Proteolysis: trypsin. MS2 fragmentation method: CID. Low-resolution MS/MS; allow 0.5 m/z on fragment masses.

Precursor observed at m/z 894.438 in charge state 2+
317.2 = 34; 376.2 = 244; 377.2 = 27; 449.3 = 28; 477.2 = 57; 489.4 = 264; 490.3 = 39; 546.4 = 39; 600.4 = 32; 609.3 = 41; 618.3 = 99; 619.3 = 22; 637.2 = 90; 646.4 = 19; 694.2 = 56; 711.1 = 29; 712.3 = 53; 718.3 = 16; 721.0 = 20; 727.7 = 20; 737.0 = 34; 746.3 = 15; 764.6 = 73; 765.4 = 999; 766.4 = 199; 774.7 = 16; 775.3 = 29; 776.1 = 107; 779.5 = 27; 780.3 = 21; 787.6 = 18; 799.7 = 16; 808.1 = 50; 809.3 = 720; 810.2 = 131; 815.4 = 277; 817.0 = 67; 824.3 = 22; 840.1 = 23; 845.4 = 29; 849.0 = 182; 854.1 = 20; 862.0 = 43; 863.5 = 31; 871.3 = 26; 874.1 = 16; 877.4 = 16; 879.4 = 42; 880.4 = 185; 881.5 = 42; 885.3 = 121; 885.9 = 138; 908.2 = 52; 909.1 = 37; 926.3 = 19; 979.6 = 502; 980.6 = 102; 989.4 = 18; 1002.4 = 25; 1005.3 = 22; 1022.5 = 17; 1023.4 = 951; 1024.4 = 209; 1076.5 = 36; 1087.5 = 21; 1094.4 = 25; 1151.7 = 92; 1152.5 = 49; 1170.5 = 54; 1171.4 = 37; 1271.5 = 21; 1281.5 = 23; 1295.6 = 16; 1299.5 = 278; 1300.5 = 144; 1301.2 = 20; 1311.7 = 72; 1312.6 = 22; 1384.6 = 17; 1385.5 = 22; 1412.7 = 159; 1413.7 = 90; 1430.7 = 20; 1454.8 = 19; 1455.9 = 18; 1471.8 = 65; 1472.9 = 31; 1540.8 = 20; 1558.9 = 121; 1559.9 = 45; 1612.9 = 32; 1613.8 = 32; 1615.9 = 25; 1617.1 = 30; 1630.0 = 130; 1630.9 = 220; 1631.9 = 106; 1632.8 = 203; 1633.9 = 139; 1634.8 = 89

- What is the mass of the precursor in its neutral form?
  Neutral mass = 2 × (m/z − 1.00728) = 1786.861 Da.

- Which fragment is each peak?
  317.2: b1
376.2: y1
377.2: y1 13C
449.3: a2
477.2: b2
489.4: y2
600.4: y3-H2O
609.3: a3
618.3: y3
637.2: b3
694.2: b4
765.4: y4
766.4: y4 13C
809.3: b5
810.2: b5 13C
863.5: y5-NH3
880.4: y5
881.5: y5 13C
885.3: prec-H2O^2+
979.6: y6
980.6: y6 13C
1005.3: b7-H2O
1023.4: b7
1024.4: b7 13C
1076.5: y7-H2O
1151.7: y8
1170.5: b8
1171.4: b8 13C
1271.5: a9
1281.5: b9-H2O
1299.5: b9
1300.5: b9 13C
1311.7: y9
1312.6: y9 13C
1412.7: b10
1413.7: b10 13C

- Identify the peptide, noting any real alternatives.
  [TMT6plex]-SC[Carbamidomethyl]C[Carbamidomethyl]GDVDFEIK[TMT6plex]
Confidence: secure, 99%

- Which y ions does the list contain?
  y1, y2, y3, y4, y5, y6, y8 and y9.